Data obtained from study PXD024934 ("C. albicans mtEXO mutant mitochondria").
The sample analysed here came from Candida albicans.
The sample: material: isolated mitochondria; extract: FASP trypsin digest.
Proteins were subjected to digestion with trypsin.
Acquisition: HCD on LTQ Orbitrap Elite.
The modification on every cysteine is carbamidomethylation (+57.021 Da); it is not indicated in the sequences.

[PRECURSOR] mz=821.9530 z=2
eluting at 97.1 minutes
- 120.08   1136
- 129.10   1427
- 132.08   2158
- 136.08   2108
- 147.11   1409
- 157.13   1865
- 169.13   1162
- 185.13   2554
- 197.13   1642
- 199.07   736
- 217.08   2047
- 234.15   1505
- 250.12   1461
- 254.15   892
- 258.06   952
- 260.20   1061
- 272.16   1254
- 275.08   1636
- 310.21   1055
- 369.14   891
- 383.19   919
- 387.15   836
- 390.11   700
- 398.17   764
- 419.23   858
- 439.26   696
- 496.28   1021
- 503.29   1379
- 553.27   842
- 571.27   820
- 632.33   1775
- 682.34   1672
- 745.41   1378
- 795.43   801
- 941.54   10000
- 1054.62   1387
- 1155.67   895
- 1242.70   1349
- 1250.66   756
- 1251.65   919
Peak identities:
129.10 y1-H2O
147.11 y1
157.13 a2
169.13 int PV-CO
185.13 b2
197.13 int PV
199.07 int SE-H2O
217.08 int SE
254.15 b3-H2O
260.20 y2
272.16 b3
310.21 int LPV
383.19 b4-H2O
503.29 y4
632.33 y5
682.34 int PVIEQD
745.41 y6
941.54 y8
1054.62 y9
1155.67 y10
1242.70 y11
1251.65 b12-NH3
Proposed peptides:
1. LASESTLPVIEQDLK	firm
PTMs: none
Molecular formula: C72H123N17O26
Mass error: +5.4 ppm
Bonds covered: 11 of 14
Protein match: Ubiquinol-cytochrome c chaperone domain-containing protein (CAALFM_C602460CA, Q5AC35)
Location: 47-61
Neutral mass: 1641.891 Da
Order taken from the database: L1-A2, P8-V9, Q12-D13